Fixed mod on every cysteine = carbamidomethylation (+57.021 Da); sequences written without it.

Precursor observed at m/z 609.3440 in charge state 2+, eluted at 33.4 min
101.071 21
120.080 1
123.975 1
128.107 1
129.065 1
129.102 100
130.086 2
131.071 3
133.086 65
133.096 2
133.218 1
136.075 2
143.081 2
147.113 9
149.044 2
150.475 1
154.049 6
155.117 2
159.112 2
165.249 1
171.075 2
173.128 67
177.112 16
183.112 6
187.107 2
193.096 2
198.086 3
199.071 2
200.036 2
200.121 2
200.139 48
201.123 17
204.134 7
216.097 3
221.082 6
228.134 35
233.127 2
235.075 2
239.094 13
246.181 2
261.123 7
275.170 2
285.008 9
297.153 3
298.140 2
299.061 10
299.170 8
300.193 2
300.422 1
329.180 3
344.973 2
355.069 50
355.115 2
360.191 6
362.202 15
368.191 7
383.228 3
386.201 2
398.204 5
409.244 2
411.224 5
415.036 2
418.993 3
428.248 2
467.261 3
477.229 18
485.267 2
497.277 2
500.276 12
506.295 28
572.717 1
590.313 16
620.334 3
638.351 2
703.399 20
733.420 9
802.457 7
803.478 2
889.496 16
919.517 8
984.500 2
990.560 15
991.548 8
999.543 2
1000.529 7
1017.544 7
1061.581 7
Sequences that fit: {"TVQSVLLDSAGK": "highly likely"}
Modifications: none; Monoisotopic mass: 1216.6663 Da; Precursor mass error: +5.9 ppm; Bonds covered: 10 of 11; Taxon: Homo sapiens; Stretches of unproven order: T1-V2
Interpreted peaks:
ion	m/z
y1-H2O	129.102
a2	173.128
immonium Q	101.071
y7	703.399
y5	477.229
b2	201.123
y9	889.496
y6	590.313
y4	362.202
y10-H2O++	500.276
y1	147.113
y2	204.134
y10	1017.544
y10-NH3	1000.529
y8	802.457
b2-H2O	183.112
b4-H2O	398.204
int(SAG-H2O)	198.086
int(SAG)	216.097
b3	329.180
y3	275.170
y10-H2O	999.543
y1-NH3	130.086
int(QSVL)	428.248
int(SVL)	300.193
y2-NH3	187.107

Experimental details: Sample: Homo sapiens. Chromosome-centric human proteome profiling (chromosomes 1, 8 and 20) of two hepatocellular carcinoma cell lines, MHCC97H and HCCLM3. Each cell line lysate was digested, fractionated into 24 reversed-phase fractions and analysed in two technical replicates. The sample: run type: fraction series; strain: MHCC97H; material: cells; health: hepatocellular carcinoma; method: Q Exactive, data-dependent LC-MS/MS. How were the ions fragmented? By HCD.